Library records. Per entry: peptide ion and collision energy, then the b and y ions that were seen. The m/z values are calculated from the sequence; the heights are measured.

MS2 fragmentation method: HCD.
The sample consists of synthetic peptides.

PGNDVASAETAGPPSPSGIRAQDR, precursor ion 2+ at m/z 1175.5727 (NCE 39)
1) 155.081; 800 b2
2) 175.119; 7998 y1
3) 269.124; 3000 b3
4) 290.146; 600 y2
5) 384.151; 10000 b4
6) 418.204; 600 y3
7) 483.220; 1600 b5
8) 489.242; 1100 y4
9) 554.257; 900 b6
10) 640.839; 600 y12 2+
11) 669.350; 500 y13 2+
12) 712.326; 400 b8
13) 755.392; 1600 y15 2+
14) 819.913; 500 y16 2+
15) 841.369; 600 b9
16) 898.948; 400 y18 2+
17) 934.466; 600 y19 2+
18) 984.001; 2500 y20 2+
19) 1280.671; 500 y12
20) 1337.692; 400 y13

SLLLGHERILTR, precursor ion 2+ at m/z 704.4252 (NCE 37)
1) 175.119; 8198 y1
2) 201.123; 10000 b2
3) 276.167; 700 y2
4) 314.207; 4299 b3
5) 389.251; 700 y3
6) 453.761; 800 b8 2+
7) 462.772; 1200 y7 2+
8) 491.283; 700 y8 2+
9) 502.335; 1400 y4
10) 510.303; 500 b9 2+
11) 547.825; 1300 y9 2+
12) 604.367; 1300 y10 2+
13) 621.372; 700 b6
14) 658.436; 1200 y5
15) 660.909; 600 y11 2+
16) 750.414; 900 b7
17) 906.516; 900 b8
18) 981.559; 1100 y8
19) 1094.643; 500 y9
20) 1132.684; 400 b10
21) 1233.731; 800 b11

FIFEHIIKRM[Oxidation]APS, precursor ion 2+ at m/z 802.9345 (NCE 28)
1) 203.103; 3899 y2
2) 261.160; 3501 b2
3) 274.140; 500 y3
4) 408.228; 1400 b3
5) 421.175; 400 y4
6) 534.803; 5601 y9 2+
7) 537.271; 900 b4
8) 577.276; 3601 y5
9) 592.851; 500 b9 2+
10) 599.324; 3401 y10 2+
11) 666.368; 1700 b10 2+
12) 672.858; 8501 y11 2+
13) 674.330; 4700 b5
14) 701.887; 10000 b11 2+
15) 705.371; 2500 y6
16) 729.400; 1500 y12 2+
17) 750.413; 1801 b12 2+
18) 787.414; 5200 b6
19) 818.455; 5698 y7
20) 900.498; 2500 b7
21) 931.539; 3201 y8
22) 1028.593; 600 b8
23) 1068.598; 2400 y9
24) 1184.694; 500 b9
25) 1197.641; 900 y10
26) 1344.709; 1400 y11

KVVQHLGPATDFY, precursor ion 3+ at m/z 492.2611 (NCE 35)
1) 182.081; 10000 y1
2) 228.171; 400 b2
3) 327.239; 300 b3
4) 329.150; 1000 y2
5) 381.735; 700 b7 2+
6) 430.261; 500 b8 2+
7) 455.298; 100 b4
8) 465.780; 1500 b9 2+
9) 516.303; 500 b10 2+
10) 573.817; 5098 b11 2+
11) 592.357; 700 b5
12) 647.351; 200 b12 2+
13) 705.441; 800 b6
14) 762.462; 700 b7
15) 1146.627; 700 b11

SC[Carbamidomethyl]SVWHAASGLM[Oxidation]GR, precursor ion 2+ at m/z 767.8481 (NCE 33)
1) 175.119; 2891 y1
2) 232.140; 1205 y2
3) 248.070; 4578 b2
4) 335.102; 6143 b3
5) 379.176; 482 y3
6) 434.170; 2651 b4
7) 458.227; 5420 y9 2+
8) 492.260; 241 y4
9) 549.281; 1326 y5
10) 551.267; 2410 y10 2+
11) 600.801; 723 y11 2+
12) 620.250; 2651 b5
13) 636.313; 2771 y6
14) 644.317; 2289 y12 2+
15) 707.350; 6143 y7
16) 724.332; 482 y13 2+
17) 757.309; 3977 b6
18) 778.388; 10000 y8
19) 828.346; 2771 b7
20) 899.383; 1205 b8
21) 915.447; 7710 y9
22) 986.415; 482 b9
23) 1043.436; 482 b10
24) 1101.526; 4097 y10
25) 1156.520; 482 b11
26) 1200.594; 361 y11
27) 1287.626; 482 y12
28) 1303.556; 120 b12

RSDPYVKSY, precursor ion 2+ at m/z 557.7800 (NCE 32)
1) 182.081; 1700 y1
2) 244.140; 100 b2
3) 269.113; 2800 y2
4) 359.167; 9902 b3
5) 397.208; 2700 y3
6) 456.220; 1500 b4
7) 467.243; 3401 b8 2+
8) 496.277; 300 y4
9) 619.283; 6299 b5
10) 718.352; 10000 b6
11) 756.393; 900 y6
12) 846.447; 3401 b7
13) 933.479; 100 b8

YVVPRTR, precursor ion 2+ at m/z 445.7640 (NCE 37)
1) 175.119; 2800 y1
2) 263.139; 10000 b2
3) 265.164; 4600 y4 2+
4) 276.167; 1000 y2
5) 314.698; 3201 y5 2+
6) 362.207; 200 b3
7) 364.232; 2000 y6 2+
8) 432.268; 200 y3
9) 529.320; 6802 y4
10) 615.361; 400 b5
11) 628.389; 3799 y5
12) 727.457; 1200 y6

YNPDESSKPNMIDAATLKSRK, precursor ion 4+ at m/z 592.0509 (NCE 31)
1) 147.113; 860 y1
2) 278.114; 4624 b2
3) 316.216; 323 y5 2+
4) 366.740; 645 y6 2+
5) 390.246; 968 y3
6) 402.259; 323 y7 2+
7) 437.777; 1290 y8 2+
8) 482.270; 538 y13 3+
9) 495.291; 538 y9 2+
10) 518.341; 1075 y4
11) 524.968; 107 y14 3+
12) 551.833; 430 y10 2+
13) 582.989; 860 y16 3+
14) 617.353; 323 y11 2+
15) 626.003; 1505 y17 3+
16) 631.425; 860 y5
17) 664.346; 2258 y18 3+
18) 674.374; 430 y12 2+
19) 696.697; 10000 y19 3+
20) 722.901; 3440 y13 2+
21) 732.473; 1075 y6
22) 734.711; 538 y20 3+
23) 786.948; 323 y14 2+
24) 803.510; 538 y7
25) 830.464; 430 y15 2+
26) 873.980; 538 y16 2+
27) 938.501; 430 y17 2+
28) 989.574; 860 y9
29) 996.015; 538 y18 2+
30) 1102.658; 107 y10
31) 1444.794; 107 y13

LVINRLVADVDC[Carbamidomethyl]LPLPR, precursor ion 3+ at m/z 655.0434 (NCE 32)
1) 175.119; 900 y1
2) 213.160; 1801 b2
3) 241.658; 1000 y4 2+
4) 272.172; 1500 y2
5) 355.240; 300 b6 2+
6) 385.256; 400 y3
7) 482.309; 10000 y4
8) 497.806; 500 b9 2+
9) 547.340; 200 b10 2+
10) 595.393; 1500 y5
11) 596.388; 1300 b5
12) 709.472; 1000 b6
13) 755.423; 2000 y6
14) 808.540; 1500 b7
15) 819.443; 800 y14 2+
16) 870.450; 2800 y7
17) 875.985; 5298 y15 2+
18) 879.577; 600 b8
19) 925.519; 1000 y16 2+
20) 969.519; 700 y8
21) 994.604; 2800 b9
22) 1093.673; 300 b10
23) 1155.583; 800 y10
24) 1208.700; 1100 b11
25) 1368.730; 600 b12

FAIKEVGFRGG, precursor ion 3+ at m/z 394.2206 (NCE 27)
1) 133.061; 400 y2
2) 218.619; 300 y4 2+
3) 219.113; 2300 b2
4) 289.162; 800 y3
5) 295.171; 300 b5 2+
6) 425.233; 8799 y8 2+
7) 436.230; 1899 y4
8) 460.292; 700 b4
9) 481.775; 3999 y9 2+
10) 493.252; 10000 y5
11) 517.293; 6602 y10 2+
12) 589.334; 1100 b5
13) 592.320; 5498 y6
14) 721.363; 9102 y7
15) 849.458; 2700 y8